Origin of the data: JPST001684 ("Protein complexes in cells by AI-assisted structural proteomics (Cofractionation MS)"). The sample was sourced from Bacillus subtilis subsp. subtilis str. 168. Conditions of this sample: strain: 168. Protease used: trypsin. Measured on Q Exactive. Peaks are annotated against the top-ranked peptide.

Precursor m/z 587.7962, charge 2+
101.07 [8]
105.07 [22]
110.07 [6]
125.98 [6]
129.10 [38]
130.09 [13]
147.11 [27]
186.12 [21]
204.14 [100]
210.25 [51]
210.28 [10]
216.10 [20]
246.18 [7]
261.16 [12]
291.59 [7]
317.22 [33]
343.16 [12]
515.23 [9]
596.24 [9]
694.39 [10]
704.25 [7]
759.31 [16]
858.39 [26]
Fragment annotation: 147.11 y1, 204.14 y2, 317.22 y3, 694.39 y6, 216.10 b2, 596.24 b5, 759.31 b6, 858.39 b7, 129.10 y1-H2O, 130.09 y1-NH3, 186.12 y2-H2O, 515.23 internal HDYV, 101.07 imm(Q), 110.07 imm(H)
Best match: SQQHDYVIGK
Certainty: confident
Mass error: +0.0 ppm
Intensity explained: 72%
Bond coverage: 7 of 9
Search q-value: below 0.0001
From protein: Putative TrmH family tRNA/rRNA methyltransferase YacO (yacO, Q06753)
Organism: Bacillus subtilis
Observed mass: 1173.578 Da